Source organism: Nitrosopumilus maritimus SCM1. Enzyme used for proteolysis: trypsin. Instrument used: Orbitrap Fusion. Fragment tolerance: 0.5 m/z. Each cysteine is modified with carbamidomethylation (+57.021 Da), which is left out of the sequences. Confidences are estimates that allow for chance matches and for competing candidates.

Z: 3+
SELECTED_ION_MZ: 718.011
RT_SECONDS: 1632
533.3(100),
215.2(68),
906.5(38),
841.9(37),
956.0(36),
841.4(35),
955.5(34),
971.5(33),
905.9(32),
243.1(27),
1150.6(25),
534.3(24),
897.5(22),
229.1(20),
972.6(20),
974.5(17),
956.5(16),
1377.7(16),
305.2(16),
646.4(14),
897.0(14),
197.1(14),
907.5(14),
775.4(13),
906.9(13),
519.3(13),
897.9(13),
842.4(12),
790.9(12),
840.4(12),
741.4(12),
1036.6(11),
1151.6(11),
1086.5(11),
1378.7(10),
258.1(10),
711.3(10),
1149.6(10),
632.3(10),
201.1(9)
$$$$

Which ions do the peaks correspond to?
533.3: y4, 646.4: y5 +I, 775.4: y6 +E, 971.5: y8 +PV, 1086.5: y9 +D, 741.4: y12++ +EEH, 790.9: y13++ +V, 841.4: y14++ +T, 905.9: y15++ +E, 955.5: y16++ +V, 243.1: b2 +EI, 1377.7: b12, 897.0: y15-H2O++, 215.2: a2, 534.3: y4 M+1, 972.6: y8 M+1, 1378.7: b12 M+1

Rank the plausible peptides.
EIVETVEEHDPVEIPCEK
Estimated confidence: 0.99
Other possibilities: nothing close

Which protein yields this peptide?
DNA-directed RNA polymerase subunit Rpo6 (rpo6, A9A2B7), residues 86 to 103.